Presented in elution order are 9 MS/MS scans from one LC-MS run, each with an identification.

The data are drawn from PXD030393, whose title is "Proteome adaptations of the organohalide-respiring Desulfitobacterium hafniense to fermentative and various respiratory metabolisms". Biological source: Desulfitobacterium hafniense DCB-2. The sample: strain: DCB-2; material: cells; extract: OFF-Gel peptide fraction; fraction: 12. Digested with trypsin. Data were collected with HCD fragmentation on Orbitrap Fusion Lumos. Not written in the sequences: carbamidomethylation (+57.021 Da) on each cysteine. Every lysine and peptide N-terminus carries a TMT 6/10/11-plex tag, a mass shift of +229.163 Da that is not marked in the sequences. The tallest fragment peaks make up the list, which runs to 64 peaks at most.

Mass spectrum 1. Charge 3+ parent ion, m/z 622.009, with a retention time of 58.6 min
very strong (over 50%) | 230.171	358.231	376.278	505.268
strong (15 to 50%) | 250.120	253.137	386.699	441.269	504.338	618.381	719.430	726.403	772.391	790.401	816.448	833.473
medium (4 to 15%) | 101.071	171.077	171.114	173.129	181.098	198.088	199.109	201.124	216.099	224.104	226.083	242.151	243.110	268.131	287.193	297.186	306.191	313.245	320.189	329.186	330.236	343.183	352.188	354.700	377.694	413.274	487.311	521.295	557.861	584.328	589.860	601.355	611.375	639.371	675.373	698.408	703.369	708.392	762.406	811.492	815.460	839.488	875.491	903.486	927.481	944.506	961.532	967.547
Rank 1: GAM[Oxidation]PTSLQNTNQK
Assignment confidence: almost certain
Modified residues: oxidation on M3; Organism: Desulfitobacterium hafniense
Peaks accounted for:
505.268  b3
358.231  b2
230.171  tag ion
376.278  y1
441.269  b3-64
618.381  y3
504.338  y2
790.401  b6
833.473  y5
726.403  b6-64
719.430  y4
772.391  b6-18
816.448  y5-17
487.311  y2-17
639.371  b5-64
171.114  int PT-28
703.369  b5
903.486  b7
601.355  y3-17
173.129  int SL-28
330.236  a2
329.186  int SLQ
944.506  y6-17
216.099  int NT
839.488  b7-64
875.491  a7
967.547  b8-64
181.098  int PT-18
762.406  a6
101.071  Imm-Q
961.532  y6
287.193  b1
198.088  int NT-18
201.124  int SL
243.110  int QN
675.373  a5
242.151  int LQ
199.109  int PT
815.460  y5-18

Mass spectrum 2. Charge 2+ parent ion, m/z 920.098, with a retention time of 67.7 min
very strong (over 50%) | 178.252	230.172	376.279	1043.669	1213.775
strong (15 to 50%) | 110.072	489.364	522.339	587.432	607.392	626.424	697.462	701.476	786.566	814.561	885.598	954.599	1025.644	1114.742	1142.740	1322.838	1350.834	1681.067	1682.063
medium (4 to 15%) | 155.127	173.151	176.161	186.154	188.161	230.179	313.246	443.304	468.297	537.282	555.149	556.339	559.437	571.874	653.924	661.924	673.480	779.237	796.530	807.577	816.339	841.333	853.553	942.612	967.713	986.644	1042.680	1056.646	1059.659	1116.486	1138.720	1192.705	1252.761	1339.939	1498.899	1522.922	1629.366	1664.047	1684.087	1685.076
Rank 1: KNIATGVAHIK
Assignment confidence: almost certain
Modified residues: only the fixed ones; Organism: Desulfitobacterium hafniense
Peaks accounted for:
230.172  tag ion
376.279  y1
1043.669  b6
1213.775  b8
587.432  b1
1114.742  a7
1142.740  b7
626.424  y3
701.476  b2
786.566  a3
489.364  y2
697.462  y4
885.598  b4
1350.834  b9
814.561  b3
110.072  Imm-H
522.339  b6^2
607.392  b8^2
1025.644  y8
1322.838  a9
954.599  y7
559.437  a1
986.644  b5
1252.761  y10
673.480  a2
571.874  b7^2
1138.720  y9
796.530  y5
853.553  y6

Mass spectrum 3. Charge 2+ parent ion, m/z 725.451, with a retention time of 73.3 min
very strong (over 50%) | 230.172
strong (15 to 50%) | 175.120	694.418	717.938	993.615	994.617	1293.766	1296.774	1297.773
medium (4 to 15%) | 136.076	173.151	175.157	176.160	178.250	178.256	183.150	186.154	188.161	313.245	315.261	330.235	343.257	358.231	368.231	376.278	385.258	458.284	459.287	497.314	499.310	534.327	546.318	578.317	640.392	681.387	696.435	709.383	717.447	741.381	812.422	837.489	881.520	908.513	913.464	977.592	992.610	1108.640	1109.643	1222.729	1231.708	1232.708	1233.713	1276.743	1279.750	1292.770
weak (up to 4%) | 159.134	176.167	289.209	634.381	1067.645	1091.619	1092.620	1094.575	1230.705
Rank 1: LDSYKPLR
Assignment confidence: highly likely
Modified residues: only the fixed ones; Organism: Desulfitobacterium hafniense
Peaks accounted for:
230.172  tag ion
175.120  y1
458.284  b2
385.258  y3
992.610  y6
315.261  a1
136.076  Imm-Y
343.257  b1
368.231  y3-17

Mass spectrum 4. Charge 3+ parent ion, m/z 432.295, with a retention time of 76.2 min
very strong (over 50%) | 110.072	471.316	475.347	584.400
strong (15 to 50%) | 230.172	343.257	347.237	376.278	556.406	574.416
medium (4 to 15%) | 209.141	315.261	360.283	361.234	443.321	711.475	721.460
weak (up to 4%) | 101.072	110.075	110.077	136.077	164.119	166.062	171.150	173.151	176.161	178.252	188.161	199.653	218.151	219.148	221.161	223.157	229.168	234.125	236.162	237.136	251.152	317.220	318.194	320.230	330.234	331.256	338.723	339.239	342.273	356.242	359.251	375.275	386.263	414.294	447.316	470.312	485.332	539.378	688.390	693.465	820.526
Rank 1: LQLHVVK
Assignment confidence: almost certain
Modified residues: only the fixed ones; Organism: Desulfitobacterium hafniense
Peaks accounted for:
471.316  b2
110.072  Imm-H
584.400  b3
475.347  y2
376.278  y1
574.416  y3
230.172  tag ion
343.257  b1
556.406  a3
443.321  a2
315.261  a1
361.234  b4^2
209.141  int HV-28
721.460  b4
711.475  y4
693.465  y4-18
237.136  int HV
223.157  int LH-28
251.152  int LH
356.242  y4^2
359.251  y1-17
101.072  Imm-Q
820.526  b5

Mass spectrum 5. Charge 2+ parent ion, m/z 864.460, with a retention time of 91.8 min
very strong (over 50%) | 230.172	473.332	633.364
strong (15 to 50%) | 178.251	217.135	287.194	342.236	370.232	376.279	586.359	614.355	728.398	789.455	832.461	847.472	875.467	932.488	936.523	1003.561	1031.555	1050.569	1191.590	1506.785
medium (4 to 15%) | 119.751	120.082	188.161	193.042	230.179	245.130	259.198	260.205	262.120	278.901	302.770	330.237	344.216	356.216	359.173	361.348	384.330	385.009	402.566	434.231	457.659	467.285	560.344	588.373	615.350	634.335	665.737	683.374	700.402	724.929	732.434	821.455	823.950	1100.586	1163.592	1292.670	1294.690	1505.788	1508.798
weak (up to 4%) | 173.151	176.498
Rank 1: GM[Oxidation]PFNFGVCPK
Assignment confidence: almost certain
Modified residues: oxidation on M2; Organism: Desulfitobacterium hafniense
Peaks accounted for:
473.332  y2
230.172  tag ion
633.364  y3
370.232  b2-64
287.194  b1
728.398  b5-64
832.461  precursor-64^2
932.488  b7-64
376.279  y1
789.455  y5
1031.555  b8-64
875.467  b6-64
936.523  y6
614.355  b4-64
1050.569  y7
1191.590  b9-64
434.231  b2
732.434  y4
1294.690  y9
467.285  b3-64
359.173  int PFN
259.198  a1
120.082  Imm-F
615.350  y3-18

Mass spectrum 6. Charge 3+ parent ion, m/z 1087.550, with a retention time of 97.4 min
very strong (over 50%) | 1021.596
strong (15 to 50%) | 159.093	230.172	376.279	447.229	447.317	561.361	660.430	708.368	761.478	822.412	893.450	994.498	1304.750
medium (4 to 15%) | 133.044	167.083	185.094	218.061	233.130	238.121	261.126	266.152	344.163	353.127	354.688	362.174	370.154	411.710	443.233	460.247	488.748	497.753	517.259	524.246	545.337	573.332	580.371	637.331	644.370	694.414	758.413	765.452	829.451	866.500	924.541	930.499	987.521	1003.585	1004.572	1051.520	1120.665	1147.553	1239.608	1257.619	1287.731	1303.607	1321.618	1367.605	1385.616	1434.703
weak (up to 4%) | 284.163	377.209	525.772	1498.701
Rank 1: M[Oxidation]M[Oxidation]IANATGCSSIWGGSAPSVPYTVNAK
Assignment confidence: almost certain
Modified residues: oxidation on M1 and oxidation on M2; Organism: Desulfitobacterium hafniense
Peaks accounted for:
1021.596  y7
561.361  y3
1304.750  y10
159.093  Imm-W
893.450  b6
761.478  y5
376.279  y1
447.317  y2
230.172  tag ion
447.229  int SVPY
660.430  y4
994.498  b7
822.412  b5
708.368  b4
829.451  b6-64
167.083  int PS-18
1051.520  b8
758.413  b5-64
930.499  b7-64
637.331  b3
233.130  int PY-28
362.174  int PYT
644.370  y10-17^2
344.163  int PYT-18
261.126  int PY
266.152  int PSV-18
924.541  y6
185.094  int PS
1004.572  y7-17
1321.618  b11-64
1367.605  b11-18
573.332  b3-64
987.521  b8-64
133.044  Imm-C(cam)
1434.703  b12-64
524.246  b2
1120.665  y8
1385.616  b11
1003.585  y7-18
1147.553  b9-64
218.061  int GC
460.247  b2-64
1287.731  y10-17
1498.701  b12
377.209  b1
284.163  int PSV

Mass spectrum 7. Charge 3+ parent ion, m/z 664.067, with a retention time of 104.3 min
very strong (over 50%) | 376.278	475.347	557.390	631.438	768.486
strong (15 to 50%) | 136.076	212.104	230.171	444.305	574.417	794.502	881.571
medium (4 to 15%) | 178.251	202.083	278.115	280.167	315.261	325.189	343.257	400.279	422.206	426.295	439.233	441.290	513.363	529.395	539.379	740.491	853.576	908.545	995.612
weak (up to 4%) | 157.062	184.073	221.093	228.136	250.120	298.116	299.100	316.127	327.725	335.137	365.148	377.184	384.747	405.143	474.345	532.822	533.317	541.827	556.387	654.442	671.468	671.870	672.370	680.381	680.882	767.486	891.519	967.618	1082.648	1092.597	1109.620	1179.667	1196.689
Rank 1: ITLPNLNSNYGVVK
Assignment confidence: almost certain
Modified residues: only the fixed ones; Organism: Desulfitobacterium hafniense
Peaks accounted for:
557.390  b3
768.486  b5
475.347  y2
631.438  y4
376.278  y1
444.305  b2
230.171  tag ion
881.571  b6
136.076  Imm-Y
794.502  y5
212.104  int PN
574.417  y3
343.257  b1
529.395  a3
539.379  b3-18
202.083  int NS
740.491  a5
853.576  a6
908.545  y6
995.612  b7
315.261  a1
439.233  int PNLN
278.115  int NY
426.295  b2-18
325.189  int LPN
250.120  int NY-28
1196.689  b9
228.136  int NL
1082.648  b8
654.442  b4
1092.597  y8-17
335.137  int NYG
221.093  int YG
184.073  int NS-18
891.519  y6-17
298.116  int NSN-18
1179.667  b9-17
316.127  int NSN
365.148  int SNY
1109.620  y8
967.618  a7

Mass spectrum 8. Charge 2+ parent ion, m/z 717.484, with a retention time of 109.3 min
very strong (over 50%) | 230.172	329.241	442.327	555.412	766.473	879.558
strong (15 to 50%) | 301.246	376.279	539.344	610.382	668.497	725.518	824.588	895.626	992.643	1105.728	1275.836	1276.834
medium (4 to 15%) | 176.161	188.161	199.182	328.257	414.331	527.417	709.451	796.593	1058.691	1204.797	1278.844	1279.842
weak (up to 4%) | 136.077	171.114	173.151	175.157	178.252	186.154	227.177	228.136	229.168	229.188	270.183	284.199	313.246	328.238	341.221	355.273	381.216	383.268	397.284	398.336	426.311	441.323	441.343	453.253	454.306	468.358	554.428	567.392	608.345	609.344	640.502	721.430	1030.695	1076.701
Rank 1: VLILGVAYK
Assignment confidence: almost certain
Modified residues: only the fixed ones; Organism: Desulfitobacterium hafniense
Peaks accounted for:
442.327  b2
230.172  tag ion
329.241  b1
555.412  b3
766.473  y5
879.558  y6
610.382  y3
301.246  a1
725.518  b5
539.344  y2
376.279  y1
668.497  b4
1105.728  y8
992.643  y7
824.588  b6
895.626  b7
709.451  y4
527.417  a3
414.331  a2
796.593  a6
199.182  int LI-28
1058.691  b8
227.177  int LI
640.502  a4
284.199  int ILG
270.183  int LGV
341.221  int LGVA
383.268  int ILGV
397.284  int LILG
228.136  int GVA
136.077  Imm-Y
1030.695  a8
171.114  int LG

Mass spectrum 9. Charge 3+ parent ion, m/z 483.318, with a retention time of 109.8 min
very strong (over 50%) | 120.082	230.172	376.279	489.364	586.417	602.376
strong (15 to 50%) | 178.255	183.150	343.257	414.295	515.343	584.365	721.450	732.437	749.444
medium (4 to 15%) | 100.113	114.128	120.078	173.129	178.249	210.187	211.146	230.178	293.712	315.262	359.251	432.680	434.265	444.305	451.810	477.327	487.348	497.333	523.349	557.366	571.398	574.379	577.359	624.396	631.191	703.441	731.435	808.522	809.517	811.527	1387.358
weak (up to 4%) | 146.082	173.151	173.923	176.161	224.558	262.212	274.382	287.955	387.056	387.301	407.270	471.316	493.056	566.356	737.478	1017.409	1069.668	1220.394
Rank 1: LATSFLPIK
Assignment confidence: almost certain
Modified residues: only the fixed ones; Organism: Desulfitobacterium hafniense
Peaks accounted for:
376.279  y1
586.417  y3
120.082  Imm-F
602.376  b4
230.172  tag ion
489.364  y2
584.365  b4-18
749.444  b5
183.150  int LP-28
343.257  b1
721.450  a5
414.295  b2
515.343  b3
731.435  b5-18
293.712  y3^2
315.262  a1
574.379  a4
497.333  b3-18
487.348  a3
359.251  y1-17
211.146  int LP